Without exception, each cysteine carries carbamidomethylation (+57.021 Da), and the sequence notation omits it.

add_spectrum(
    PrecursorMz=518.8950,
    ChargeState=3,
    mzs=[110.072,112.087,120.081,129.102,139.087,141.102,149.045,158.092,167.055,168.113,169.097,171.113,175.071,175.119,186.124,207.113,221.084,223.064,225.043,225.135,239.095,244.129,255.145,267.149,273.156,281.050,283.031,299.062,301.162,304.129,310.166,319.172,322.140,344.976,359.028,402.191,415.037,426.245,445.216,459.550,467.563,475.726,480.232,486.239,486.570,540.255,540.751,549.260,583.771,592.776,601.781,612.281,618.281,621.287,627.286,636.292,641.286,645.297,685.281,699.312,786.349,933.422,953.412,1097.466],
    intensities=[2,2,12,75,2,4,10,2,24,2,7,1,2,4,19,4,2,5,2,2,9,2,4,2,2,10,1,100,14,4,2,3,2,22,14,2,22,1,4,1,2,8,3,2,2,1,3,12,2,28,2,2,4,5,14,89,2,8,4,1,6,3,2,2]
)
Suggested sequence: GKSSFFSDRGS[Phospho]GSR
Match confidence: 0.60
Other possibilities: GKSSFFS[Phospho]DRGSGSR (prob. 0.20); GKSSFFSDRGSGS[Phospho]R (prob. 0.15)
The fragments leave the site open.
Protein match: ATP-dependent RNA helicase DDX3X (DDX3X, O00571); Protein positions: 80-93; Organism: Homo sapiens
Matched peaks, taking the likeliest candidate: 112.087 is immonium R-NH3, 120.081 is immonium F, 158.092 is y(1)-NH3+, 168.113 is b(2)-H2O+, 169.097 is b(2)-NH3+, 175.119 is y(1)+, 186.124 is b(2)+, 255.145 is b(3)-H2O+, 273.156 is b(3)+, 301.162 is y(3)-H2O+, 304.129 is SSF-H2O internal, 319.172 is y(3)+, 322.140 is SSF internal, 402.191 is y(8)-H3PO4++, 445.216 is y(5)-H3PO4+, 475.726 is y(9)-H3PO4++, 486.239 is precursor-H3PO4+++, 486.570 is precursor-H3PO4+++ M+1, 549.260 is y(10)-H3PO4++, 592.776 is y(11)-H3PO4++, 685.281 is y(12)++

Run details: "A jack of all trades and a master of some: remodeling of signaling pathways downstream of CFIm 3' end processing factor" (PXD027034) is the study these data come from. Species of origin: Homo sapiens. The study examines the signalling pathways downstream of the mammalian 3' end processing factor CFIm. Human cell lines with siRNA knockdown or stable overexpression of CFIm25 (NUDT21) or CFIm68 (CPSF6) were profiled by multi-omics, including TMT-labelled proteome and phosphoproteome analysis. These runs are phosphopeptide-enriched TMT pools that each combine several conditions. Recorded for this sample: material: cultured cells (cell line). Instrument used: Q Exactive HF.